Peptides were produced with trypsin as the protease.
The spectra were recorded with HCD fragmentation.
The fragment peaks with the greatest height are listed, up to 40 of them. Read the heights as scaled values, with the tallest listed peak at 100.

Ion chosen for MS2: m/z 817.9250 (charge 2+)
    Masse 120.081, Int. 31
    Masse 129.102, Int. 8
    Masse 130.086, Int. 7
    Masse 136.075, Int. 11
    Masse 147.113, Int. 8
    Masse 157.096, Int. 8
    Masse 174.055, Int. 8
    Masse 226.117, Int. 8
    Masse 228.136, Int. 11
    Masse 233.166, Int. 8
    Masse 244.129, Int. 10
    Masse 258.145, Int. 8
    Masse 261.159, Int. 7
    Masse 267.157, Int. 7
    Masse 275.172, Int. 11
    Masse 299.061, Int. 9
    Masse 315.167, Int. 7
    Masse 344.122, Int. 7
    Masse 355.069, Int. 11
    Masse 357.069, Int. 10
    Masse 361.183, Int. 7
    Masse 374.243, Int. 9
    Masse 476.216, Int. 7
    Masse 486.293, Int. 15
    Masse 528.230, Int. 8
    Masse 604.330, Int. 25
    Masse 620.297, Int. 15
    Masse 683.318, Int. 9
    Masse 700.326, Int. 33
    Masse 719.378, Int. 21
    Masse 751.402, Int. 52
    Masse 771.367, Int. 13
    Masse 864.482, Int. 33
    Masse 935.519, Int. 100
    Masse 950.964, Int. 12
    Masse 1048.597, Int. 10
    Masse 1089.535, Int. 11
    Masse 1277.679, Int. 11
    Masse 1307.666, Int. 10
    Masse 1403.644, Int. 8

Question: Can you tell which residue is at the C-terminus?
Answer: K, that is, lysine.

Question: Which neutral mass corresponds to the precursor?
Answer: 1633.835 Da; that is (m/z − 1.00728) times 2.

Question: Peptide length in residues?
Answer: Number of residues: 14.

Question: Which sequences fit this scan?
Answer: (+43.01)-SINDNIAIFTEVQK
Probability correct: 99%
Close rivals: none found

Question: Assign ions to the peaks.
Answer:
147.11 → y1
275.17 → y2
374.24 → y3
604.33 → y5
751.40 → y6
864.48 → y7
935.52 → y8
1048.60 → y9
1277.68 → y11
244.13 → b2
700.33 → b6
771.37 → b7
129.10 → y1-H2O
130.09 → y1-NH3
258.15 → y2-NH3
226.12 → b2-H2O
228.14 → int(IN)
233.17 → int(IF-CO)
261.16 → int(IF)
344.12 → int(NDN)
120.08 → imm. F

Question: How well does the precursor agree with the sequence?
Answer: We calculate m/z 817.9229, so the error is +2.6 ppm.

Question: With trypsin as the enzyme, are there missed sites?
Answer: No, none.

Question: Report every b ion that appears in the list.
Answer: b2, b6 and b7.

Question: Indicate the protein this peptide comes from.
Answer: Cytoskeleton-associated protein 4 (CKAP4, Q07065), residues 247 to 260.